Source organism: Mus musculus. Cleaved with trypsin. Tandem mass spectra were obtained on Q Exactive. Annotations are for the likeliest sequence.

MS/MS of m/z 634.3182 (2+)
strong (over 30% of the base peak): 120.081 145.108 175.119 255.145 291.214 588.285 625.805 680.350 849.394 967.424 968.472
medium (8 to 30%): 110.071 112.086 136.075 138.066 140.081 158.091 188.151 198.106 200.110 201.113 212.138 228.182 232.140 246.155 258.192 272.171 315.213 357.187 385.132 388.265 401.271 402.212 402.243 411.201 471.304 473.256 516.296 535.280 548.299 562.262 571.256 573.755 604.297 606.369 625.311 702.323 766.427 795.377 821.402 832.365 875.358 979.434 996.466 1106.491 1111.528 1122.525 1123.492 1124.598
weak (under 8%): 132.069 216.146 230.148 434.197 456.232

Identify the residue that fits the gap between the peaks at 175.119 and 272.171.
They sit 97.052 apart, and that matches proline (P) (residue mass 97.053).

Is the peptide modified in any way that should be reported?
Yes, namely an iTRAQ 4-plex tag on the N-terminus.

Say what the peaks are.
680.350 = y6, 175.119 = y1, 120.081 = imm(F), 255.145 = y2-NH3, 625.805 = precursor-NH3^2, 588.285 = b4, 145.108 = tag ion, 968.472 = a8, 849.394 = b7, 967.424 = y9, 821.402 = a7, 996.466 = b8, 795.377 = y7, 272.171 = y2, 473.256 = b3, 571.256 = b4-NH3, 158.091 = y1-NH3, 702.323 = b6, 548.299 = y4-H2O, 832.365 = b7-NH3, 402.212 = y3-NH3, 979.434 = b8-NH3, 625.311 = precursor-H2O^2, 112.086 = imm(R-NH3), 456.232 = b3-NH3

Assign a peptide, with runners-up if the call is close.
* [iTRAQ4plex]-RGDDGGFFPR (prob. 99%)